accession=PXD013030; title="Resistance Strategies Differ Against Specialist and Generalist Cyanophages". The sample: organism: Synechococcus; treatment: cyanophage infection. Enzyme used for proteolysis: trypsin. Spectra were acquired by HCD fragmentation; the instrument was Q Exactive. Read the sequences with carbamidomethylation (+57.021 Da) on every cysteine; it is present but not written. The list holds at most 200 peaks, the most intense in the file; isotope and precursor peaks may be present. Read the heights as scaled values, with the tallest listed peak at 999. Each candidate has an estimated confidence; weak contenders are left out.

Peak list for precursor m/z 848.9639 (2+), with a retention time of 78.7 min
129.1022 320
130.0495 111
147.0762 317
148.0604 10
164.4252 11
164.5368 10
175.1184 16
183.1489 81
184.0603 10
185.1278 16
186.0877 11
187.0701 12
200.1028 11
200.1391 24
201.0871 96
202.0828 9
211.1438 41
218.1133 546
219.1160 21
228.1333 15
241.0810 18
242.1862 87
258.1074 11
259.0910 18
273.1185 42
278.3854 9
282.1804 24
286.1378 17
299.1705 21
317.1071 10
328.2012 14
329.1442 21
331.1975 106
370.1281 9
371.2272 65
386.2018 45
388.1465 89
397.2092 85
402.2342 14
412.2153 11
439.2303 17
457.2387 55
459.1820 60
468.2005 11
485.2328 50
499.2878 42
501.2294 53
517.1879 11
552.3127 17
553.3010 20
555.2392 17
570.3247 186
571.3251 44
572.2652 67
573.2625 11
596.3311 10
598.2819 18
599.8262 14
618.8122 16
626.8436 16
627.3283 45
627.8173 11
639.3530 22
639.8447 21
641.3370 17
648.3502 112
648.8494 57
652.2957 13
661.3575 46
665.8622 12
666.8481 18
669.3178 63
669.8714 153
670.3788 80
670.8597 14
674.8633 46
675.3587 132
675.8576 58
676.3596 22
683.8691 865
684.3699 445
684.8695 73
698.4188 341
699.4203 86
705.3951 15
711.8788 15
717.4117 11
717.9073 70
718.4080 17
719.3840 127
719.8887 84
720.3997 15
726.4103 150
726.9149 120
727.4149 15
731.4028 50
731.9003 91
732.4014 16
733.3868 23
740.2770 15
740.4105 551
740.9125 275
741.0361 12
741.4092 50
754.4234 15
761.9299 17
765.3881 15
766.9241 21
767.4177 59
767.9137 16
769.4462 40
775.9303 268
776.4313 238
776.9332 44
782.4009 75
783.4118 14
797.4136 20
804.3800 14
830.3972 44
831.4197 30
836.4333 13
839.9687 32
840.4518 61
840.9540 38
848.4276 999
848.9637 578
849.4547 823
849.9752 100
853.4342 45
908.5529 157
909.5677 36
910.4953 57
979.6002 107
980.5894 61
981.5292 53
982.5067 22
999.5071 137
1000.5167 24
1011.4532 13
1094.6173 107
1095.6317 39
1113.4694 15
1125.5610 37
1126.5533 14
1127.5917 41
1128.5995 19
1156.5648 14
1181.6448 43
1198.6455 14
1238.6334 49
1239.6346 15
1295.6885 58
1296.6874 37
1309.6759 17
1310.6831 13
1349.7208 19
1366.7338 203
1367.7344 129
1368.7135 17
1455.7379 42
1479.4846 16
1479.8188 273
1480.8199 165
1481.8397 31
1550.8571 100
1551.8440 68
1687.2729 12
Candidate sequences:
1. IKEQAKPIADSNAIAQ: 0.95
Molecular formula: C73H125N21O25
Theoretical neutral mass: 1695.9155 Da
Share of listed intensity explained: 64%
Bonds covered: 13 of 15
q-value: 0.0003
Neutral mass: 1695.913 Da
Order not fixed by the main ion series: I1-K2, P7-I8
Fragment assignments: b13++ (683.8691), precursor++ (848.9637), b14++ (740.4105), y2 (218.1133), b13++ iso1 (684.3699), b6 (698.4188), y1 (147.0762), b14++ iso1 (740.9125), b14 (1479.8188), b15++ (775.9303), b15++ iso1 (776.4313), b13 (1366.7338), b5 (570.3247), b14 iso1 (1480.8199), b8 (908.5529), y10 (999.5071), b13-NH3++ (675.3587), b13 iso1 (1367.7344), b12++ (648.3502), y1-NH3 (130.0495), b9 (979.6002), b10 (1094.6173), y3 (331.1975), b15 (1550.8571), y2-NH3 (201.0871), b14-NH3++ (731.9003), int. ADSN (388.1465), b2 (242.1862), b6 iso1 (699.4203), int. PIAD (397.2092), int. PI-CO (183.1489), b13++ iso2 (684.8695), b3 (371.2272), precursor-NH3++ (840.4518), b15-NH3++ (767.4177), b13-NH3++ iso1 (675.8576), b12 (1295.6885), b12++ iso1 (648.8494), int. KEQA (457.2387), b14++ iso2 (741.4092), b14-H2O++ (731.4028), b13-H2O++ (674.8633), int. KEQ (386.2018), b5 iso1 (571.3251), b15++ iso2 (776.9332), b11 (1181.6448), int. SNA (273.1185), y14 (1455.7379), b4 (499.2878), int. PI (211.1438), y11 (1127.5917), precursor-NH3++ iso1 (840.9540), b12 iso1 (1296.6874), precursor-H2O++ (839.9687), int. AK (200.1391), int. PIA (282.1804), y10 iso1 (1000.5167), b12-H2O++ (639.3530), b13-NH3++ iso2 (676.3596), b12-NH3++ (639.8447), int. NAI (299.1705), b15-H2O++ (766.9241), y2 iso1 (219.1160), int. EQA (329.1442), b5-NH3 (553.3010), y11 iso1 (1128.5995), int. PIADSN (598.2819), y13-NH3 (1309.6759), b5-H2O (552.3127), b15-NH3++ iso1 (767.9137), b14-NH3++ iso1 (732.4014), int. IA (185.1278), y4 (402.2342), y12++ (599.8262), y12 (1198.6455), y13-NH3 iso1 (1310.6831), int. AD (187.0701), int. EQ (258.1074), y2-H2O (200.1028), int. NA (186.0877), int. DSN (317.1071), int. SN (202.0828)